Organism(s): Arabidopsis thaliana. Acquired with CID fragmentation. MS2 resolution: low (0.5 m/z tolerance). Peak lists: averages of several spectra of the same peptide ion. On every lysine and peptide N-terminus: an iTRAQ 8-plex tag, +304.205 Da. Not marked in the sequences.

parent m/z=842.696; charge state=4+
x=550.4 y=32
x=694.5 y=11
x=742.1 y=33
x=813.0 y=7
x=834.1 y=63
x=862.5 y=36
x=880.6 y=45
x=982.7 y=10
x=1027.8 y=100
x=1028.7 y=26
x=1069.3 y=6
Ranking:
#1 QIFSEFSGGTRPVDEVGLYTGTGDVK - 0.60
Annotated peaks: y2 550.4 | y6 880.6 | b16^2+ 1027.8 | y6-H2O 862.5